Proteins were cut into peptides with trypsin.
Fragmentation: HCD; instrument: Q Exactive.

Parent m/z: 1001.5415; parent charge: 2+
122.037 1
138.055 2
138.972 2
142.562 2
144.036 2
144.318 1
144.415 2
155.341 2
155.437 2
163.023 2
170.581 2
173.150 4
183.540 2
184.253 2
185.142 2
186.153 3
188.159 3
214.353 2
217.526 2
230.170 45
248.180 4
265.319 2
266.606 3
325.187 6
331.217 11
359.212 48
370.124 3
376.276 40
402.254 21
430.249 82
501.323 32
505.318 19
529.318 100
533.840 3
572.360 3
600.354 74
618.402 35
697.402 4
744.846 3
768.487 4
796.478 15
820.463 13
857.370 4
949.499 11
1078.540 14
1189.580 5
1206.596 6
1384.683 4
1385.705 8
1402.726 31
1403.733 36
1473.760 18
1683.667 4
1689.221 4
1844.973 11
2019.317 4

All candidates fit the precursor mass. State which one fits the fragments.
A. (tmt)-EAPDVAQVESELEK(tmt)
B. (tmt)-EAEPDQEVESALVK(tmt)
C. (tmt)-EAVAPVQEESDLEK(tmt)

C, that is, (tmt)-EAVAPVQEESDLEK(tmt). Matched b and y ions stand at 6 for A, 3 for B and 16 for C.

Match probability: 99%
Fragment annotation:
230.170 tag ion
325.187 internal PVQ
331.217 a(1)
359.212 b(1)
376.276 y(1)
402.254 a(2)
430.249 b(2)
501.323 a(3)
505.318 y(2)
529.318 b(3)
572.360 a(4)
600.354 b(4)
618.402 y(3)
697.402 b(5)
796.478 b(6)
820.463 y(5)
949.499 y(6)
1078.540 y(7)
1189.580 y(8)-NH3
1206.596 y(8)
1384.683 b(11)
1385.705 y(10)-NH3
1402.726 y(10)
1403.733 y(10) isotope
1473.760 y(11)